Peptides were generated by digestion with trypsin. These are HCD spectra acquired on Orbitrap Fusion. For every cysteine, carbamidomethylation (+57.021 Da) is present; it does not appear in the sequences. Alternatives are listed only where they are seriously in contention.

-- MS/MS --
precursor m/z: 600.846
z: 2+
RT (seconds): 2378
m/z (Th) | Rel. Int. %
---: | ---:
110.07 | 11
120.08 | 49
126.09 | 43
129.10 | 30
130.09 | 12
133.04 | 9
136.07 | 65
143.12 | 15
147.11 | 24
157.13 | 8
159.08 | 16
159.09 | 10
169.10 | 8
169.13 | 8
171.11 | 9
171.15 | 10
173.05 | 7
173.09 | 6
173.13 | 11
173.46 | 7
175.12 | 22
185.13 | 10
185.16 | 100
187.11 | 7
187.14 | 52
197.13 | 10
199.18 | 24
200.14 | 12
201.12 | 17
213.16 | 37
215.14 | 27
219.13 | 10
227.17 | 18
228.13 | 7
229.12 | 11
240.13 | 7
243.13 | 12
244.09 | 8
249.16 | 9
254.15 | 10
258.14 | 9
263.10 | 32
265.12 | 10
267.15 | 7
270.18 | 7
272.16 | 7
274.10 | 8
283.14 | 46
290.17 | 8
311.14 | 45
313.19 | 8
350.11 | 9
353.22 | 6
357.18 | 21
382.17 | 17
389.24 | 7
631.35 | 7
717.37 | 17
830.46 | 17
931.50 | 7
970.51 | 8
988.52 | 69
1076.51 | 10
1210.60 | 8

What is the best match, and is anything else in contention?
LVGTIEQAIEK (almost certain)

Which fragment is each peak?
129.10	y(1)-H2O
130.09	y(1)-NH3
147.11	y(1)
185.16	a(2)
213.16	b(2)
254.15	GTI-H2O internal
258.14	y(2)-H2O
270.18	b(3)
272.16	GTI internal
313.19	QAI internal
353.22	b(4)-H2O
389.24	y(3)
717.37	y(6)
830.46	y(7)
931.50	y(8)
970.51	y(9)-H2O
988.52	y(9)

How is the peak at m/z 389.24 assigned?
For m/z 389.24, the assignment is y(3): the last 3 residues (IEK), charge 1+.

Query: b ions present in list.
b2 and b3.